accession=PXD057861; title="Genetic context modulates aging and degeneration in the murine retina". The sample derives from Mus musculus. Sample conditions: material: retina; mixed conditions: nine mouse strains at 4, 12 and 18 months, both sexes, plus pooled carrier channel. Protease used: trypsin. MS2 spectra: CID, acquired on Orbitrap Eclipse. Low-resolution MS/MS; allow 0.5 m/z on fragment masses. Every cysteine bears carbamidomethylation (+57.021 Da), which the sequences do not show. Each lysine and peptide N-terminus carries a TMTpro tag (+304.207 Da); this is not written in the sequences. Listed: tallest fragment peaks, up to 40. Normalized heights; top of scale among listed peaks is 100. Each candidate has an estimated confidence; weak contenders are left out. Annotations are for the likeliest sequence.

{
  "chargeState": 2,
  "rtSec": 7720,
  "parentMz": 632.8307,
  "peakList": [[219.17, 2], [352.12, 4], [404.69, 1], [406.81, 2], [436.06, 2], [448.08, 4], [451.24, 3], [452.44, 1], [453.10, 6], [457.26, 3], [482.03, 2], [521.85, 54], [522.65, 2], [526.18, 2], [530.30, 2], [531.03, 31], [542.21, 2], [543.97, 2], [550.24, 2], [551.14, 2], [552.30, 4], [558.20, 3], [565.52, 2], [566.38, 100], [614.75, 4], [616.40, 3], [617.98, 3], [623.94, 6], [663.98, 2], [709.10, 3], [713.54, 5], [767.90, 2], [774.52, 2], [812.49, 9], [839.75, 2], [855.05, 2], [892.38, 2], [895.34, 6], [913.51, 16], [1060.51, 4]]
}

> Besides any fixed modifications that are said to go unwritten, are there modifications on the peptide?
No, there is none to report.

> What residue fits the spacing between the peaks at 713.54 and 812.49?
A gap of 98.95 fits valine (V), residue mass 99.07.

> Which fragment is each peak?
352.12 y3 | 453.10 y4 | 552.30 y5 | 566.38 b3 | 713.54 b4 | 812.49 b5 | 913.51 b6 | 1060.51 b7 | 623.94 prec-H2O^2

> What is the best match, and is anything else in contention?
GFGFVTFAD (almost certain)

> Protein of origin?
RNA-binding protein Musashi homolog 2 (Msi2, Q920Q6), residues 63 to 71.

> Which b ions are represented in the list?
b3, b4, b5, b6 and b7.

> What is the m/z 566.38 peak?
For m/z 566.38, the assignment is b3: the first 3 residues (GFG), charge 1+.

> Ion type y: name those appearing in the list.
y3, y4 and y5.